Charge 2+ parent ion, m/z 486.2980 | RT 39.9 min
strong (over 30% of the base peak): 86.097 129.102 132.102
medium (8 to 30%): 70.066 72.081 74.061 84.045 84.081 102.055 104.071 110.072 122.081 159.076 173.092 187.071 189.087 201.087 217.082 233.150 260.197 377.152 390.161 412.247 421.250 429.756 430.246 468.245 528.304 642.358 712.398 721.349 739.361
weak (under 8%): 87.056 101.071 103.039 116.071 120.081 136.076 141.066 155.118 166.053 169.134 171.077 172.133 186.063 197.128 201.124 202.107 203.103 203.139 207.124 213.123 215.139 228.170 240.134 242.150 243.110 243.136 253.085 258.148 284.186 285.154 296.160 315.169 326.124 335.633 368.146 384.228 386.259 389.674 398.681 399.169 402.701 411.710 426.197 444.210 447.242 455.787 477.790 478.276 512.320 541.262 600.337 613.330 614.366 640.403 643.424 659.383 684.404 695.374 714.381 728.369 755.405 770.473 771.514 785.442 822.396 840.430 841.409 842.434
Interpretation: AEKNGLVKI
ID confidence: secure, 98%
Monoisotopic mass: 970.5811 Da
Precursor error: +0.3 ppm
Explained intensity: 31%
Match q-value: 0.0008
Species: Homo sapiens
Precursor neutral mass: 970.581 Da
Order taken from the database: A1-E2, K3-L6
Marked peaks:
- 132.102: y1
- 260.197: y2
- 771.514: y7
- 386.259: y7++
- 201.087: b2
- 613.330: b6
- 712.398: b7
- 426.197: b4-NH3
- 695.374: b7-NH3
- 173.092: a2
- 684.404: a7
- 477.790: precursor-NH3++
- 285.154: int(NGL)
- 384.228: int(NGLV)
- 72.081: V immonium
- 84.045: E-H2O immonium
- 84.081: K-NH3 immonium
- 86.097: L/I immonium
- 87.056: N immonium
- 102.055: E immonium

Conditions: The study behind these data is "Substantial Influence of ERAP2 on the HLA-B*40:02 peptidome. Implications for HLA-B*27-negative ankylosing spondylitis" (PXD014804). Material from Homo sapiens was analysed. Conditions of this sample: strain: HMy2.C1R transfected with HLA-B*40:02; material: B lymphoblastoid cells; extract: HLA class I-bound peptides (W6/32 immunoaffinity, acid elution). The experiment did not involve protease digestion of the sample. Spectra from Q Exactive, fragmentation method HCD.